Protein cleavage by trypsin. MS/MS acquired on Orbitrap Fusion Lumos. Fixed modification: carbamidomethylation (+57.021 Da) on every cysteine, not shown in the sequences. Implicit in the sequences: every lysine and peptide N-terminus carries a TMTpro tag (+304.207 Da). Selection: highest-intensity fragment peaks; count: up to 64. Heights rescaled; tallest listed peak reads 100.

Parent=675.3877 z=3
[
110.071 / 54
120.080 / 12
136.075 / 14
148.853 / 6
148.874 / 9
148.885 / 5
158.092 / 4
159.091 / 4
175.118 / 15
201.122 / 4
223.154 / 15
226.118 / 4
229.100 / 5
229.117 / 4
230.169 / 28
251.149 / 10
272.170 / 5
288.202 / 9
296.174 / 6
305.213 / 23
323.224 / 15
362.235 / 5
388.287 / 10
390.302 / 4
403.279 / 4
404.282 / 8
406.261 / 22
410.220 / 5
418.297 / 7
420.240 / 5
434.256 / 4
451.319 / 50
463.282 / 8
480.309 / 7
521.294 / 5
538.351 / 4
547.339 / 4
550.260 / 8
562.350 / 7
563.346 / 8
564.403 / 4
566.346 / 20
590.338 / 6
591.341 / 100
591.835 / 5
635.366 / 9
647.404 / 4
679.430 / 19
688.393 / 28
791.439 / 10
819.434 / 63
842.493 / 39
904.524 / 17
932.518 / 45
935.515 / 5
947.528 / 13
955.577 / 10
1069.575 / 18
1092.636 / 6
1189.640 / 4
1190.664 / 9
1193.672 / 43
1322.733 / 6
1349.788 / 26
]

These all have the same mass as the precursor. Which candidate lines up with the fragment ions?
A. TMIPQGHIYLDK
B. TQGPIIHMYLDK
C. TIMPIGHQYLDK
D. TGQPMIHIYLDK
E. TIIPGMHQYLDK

Choose D, TGQPMIHIYLDK. b and y ions matched to peaks: 10 for A, 8 for B, 6 for C, 14 for D and 6 for E.

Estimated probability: 99%
Annotation: 451.319 = y1+, 566.346 = y2+, 679.430 = y3+, 842.493 = y4+, 955.577 = y5+, 1092.636 = y6+, 521.294 = y10+++, 406.261 = b1+, 463.282 = b2+, 591.341 = b3+, 688.393 = b4+, 819.434 = b5+, 932.518 = b6+, 1069.575 = b7+, 591.835 = b8++, 563.346 = a3+, 791.439 = a5+, 904.524 = a6+, 201.122 = internal-LD-CO, 223.154 = internal-IH-CO, 226.118 = internal-QP, 229.100 = internal-PM, 229.117 = internal-LD, 251.149 = internal-IH, 110.071 = imm(H), 136.075 = imm(Y), 305.213 = tag ion